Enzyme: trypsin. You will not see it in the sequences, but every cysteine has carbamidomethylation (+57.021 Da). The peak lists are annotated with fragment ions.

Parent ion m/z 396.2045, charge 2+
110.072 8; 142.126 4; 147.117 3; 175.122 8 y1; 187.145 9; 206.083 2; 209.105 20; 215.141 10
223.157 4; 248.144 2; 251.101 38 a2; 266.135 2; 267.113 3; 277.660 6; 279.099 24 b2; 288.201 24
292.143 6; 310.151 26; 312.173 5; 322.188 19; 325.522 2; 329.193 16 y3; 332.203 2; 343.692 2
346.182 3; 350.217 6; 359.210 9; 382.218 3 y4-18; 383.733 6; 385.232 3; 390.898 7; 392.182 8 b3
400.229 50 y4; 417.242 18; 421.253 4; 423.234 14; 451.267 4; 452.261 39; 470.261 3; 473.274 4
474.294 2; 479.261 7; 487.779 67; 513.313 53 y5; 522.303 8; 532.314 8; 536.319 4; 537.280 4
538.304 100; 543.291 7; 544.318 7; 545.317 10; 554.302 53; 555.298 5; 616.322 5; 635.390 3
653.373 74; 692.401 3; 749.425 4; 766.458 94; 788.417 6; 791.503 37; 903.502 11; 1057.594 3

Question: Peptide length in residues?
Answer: It has 7 residues.

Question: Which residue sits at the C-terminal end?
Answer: The residue is arginine (R).

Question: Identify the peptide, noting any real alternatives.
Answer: DYIAPGR - high

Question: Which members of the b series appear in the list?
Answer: b2 and b3.

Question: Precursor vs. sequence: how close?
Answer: The m/z calculates to 396.2060, so the error is -3.7 ppm.

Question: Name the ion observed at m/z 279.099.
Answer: m/z: 279.099 | Ion: b2 | Description: the first 2 residues (DY), charge 1+

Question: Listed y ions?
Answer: y1, y3, y4 and y5.